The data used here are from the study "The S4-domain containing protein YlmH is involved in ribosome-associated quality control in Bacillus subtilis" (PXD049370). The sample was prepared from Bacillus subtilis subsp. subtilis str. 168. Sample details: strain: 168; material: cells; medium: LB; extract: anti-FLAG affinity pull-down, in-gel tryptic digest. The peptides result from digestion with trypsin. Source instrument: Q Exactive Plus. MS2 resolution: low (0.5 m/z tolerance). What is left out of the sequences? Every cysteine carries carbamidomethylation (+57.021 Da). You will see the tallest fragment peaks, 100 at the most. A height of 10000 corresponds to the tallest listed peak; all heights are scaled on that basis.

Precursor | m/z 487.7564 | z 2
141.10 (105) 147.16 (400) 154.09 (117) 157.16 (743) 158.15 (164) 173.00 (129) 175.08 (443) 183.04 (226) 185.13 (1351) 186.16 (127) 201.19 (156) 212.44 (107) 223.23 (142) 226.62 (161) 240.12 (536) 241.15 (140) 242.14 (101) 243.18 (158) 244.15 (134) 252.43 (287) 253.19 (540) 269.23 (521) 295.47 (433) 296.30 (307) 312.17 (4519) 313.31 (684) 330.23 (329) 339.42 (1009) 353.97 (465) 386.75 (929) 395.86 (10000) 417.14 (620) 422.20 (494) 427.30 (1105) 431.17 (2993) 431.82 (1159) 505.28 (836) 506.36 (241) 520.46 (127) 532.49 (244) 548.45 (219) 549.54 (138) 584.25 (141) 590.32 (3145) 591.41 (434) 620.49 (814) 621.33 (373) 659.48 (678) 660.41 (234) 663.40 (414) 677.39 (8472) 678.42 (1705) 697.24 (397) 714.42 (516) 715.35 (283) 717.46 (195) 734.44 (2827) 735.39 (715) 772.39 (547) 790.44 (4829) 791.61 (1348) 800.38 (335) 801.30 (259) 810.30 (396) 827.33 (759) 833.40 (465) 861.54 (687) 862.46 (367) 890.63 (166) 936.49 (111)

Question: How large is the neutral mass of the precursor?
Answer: 973.498 Da = 2 × (m/z − 1.00728).

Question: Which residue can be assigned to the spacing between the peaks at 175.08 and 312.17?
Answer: Gap of 137.09 observed, consistent with residue mass 137.06 for histidine (H).

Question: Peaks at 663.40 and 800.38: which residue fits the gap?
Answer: The interval measures 136.98 and matches histidine (H), residue mass 137.06.

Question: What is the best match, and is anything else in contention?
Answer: IALSYDHR
Certainty: 99%
Other possibilities: none close

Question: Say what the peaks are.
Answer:
y1: 175.08
y2: 312.17
y3: 427.30
y4: 590.32
y5: 677.39
y5^2: 339.42
y6: 790.44
y6^2: 395.86
y7: 861.54
y7^2: 431.17
b2: 185.13
b5: 548.45
b6: 663.40
b7: 800.38
y6-H2O^2: 386.75
y4 iso1: 591.41
y5 iso1: 678.42
y6 iso1: 791.61
y7 iso1: 862.46

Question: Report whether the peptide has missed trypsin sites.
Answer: Count: 0.

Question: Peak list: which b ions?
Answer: b2, b5, b6 and b7.

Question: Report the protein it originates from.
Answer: Dihydrolipoyllysine-residue succinyltransferase component of 2-oxoglutarate dehydrogenase complex (odhB, P16263), residues 382 to 389.